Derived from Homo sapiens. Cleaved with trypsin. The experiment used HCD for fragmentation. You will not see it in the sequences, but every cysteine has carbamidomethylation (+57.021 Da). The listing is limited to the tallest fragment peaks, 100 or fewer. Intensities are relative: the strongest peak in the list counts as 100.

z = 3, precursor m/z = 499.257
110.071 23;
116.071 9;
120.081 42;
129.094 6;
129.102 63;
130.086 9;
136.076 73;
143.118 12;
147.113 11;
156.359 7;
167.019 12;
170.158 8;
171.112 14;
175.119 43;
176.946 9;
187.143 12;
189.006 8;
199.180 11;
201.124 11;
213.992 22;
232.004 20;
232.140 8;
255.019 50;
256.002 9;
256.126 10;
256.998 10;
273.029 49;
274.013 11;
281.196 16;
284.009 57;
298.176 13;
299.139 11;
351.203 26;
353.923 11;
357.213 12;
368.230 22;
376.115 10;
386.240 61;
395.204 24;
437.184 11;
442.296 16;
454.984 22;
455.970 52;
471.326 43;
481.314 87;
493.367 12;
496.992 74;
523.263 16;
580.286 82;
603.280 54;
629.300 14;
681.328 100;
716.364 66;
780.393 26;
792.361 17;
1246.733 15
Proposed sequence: KVN[Deamidated]EMIVTGQYGR, probability 0.99
Matched intensity: 33%
Bond coverage: 8 of 12
Taxon: Homo sapiens
Peak labels:
imm(Y)	136.076
y1	175.119
y2	232.140
internal N[Deamidated]EM	376.115
y3	395.204
y4	523.263
y5	580.286
b5	603.280
y6	681.328
b6	716.364
y7	780.393